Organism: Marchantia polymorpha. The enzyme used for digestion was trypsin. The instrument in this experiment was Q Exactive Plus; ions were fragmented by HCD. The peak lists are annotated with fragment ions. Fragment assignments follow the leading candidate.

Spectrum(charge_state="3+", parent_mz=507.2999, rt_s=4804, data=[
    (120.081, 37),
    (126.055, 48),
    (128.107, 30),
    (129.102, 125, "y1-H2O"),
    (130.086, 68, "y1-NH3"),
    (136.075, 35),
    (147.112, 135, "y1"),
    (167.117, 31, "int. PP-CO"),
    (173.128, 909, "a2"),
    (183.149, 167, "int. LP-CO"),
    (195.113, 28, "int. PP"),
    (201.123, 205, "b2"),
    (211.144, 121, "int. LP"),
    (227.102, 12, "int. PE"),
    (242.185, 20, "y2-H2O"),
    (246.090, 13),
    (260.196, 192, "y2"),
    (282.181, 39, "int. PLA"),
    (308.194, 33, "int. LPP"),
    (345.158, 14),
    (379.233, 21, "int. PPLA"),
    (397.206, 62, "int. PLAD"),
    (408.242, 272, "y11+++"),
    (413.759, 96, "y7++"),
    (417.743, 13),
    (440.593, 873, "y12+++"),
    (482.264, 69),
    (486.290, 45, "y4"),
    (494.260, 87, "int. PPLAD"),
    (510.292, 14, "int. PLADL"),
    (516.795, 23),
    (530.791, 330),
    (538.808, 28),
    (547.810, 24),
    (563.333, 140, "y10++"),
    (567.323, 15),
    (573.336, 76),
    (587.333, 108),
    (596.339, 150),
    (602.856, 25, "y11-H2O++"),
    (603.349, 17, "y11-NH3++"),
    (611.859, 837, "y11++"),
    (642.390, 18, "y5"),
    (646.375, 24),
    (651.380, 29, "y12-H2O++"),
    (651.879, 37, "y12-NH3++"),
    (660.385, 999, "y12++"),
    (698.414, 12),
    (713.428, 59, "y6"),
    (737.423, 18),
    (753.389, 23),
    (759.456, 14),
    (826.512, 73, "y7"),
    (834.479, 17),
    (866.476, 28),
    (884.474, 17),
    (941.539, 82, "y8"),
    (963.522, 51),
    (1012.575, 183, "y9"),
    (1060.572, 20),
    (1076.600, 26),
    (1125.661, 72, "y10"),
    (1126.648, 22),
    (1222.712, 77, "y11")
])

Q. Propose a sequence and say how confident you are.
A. {"SLPPLADLARPELK": "99%"}